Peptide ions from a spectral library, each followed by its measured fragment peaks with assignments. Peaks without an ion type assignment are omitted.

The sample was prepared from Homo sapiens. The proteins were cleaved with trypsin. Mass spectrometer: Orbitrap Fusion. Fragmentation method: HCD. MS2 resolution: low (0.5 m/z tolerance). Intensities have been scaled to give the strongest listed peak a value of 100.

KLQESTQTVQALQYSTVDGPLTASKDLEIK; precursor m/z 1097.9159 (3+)
129.2	39	y1-H2O
136.1	19	imm Y
147.1	31	y1
242.2	33	b2
260.2	45	y2
370.3	19	b3
499.3	22	b4
502.4	28	y4
572.5	28	b10++
586.3	18	b5
608.0	82	b11++ or y11++
636.6	100	y12++
664.6	26	b12++
728.7	21	b13++
745.4	24	y6
815.5	21	b7
832.5	22	y7
837.7	22	y16++
903.6	29	y8
904.5	19	y8 M+1
916.5	25	b8
919.2	24	y17++
997.6	21	b9-H2O
1015.6	52	b9
1143.6	36	b10
1214.7	56	y11 or b11
1271.7	58	y12
1272.7	46	y12 M+1
1327.7	39	b12
1328.7	37	b12 M+1
1386.8	62	y13
1387.8	53	y13 M+1
1455.7	19	b13
1485.8	20	y14
ID confidence: confident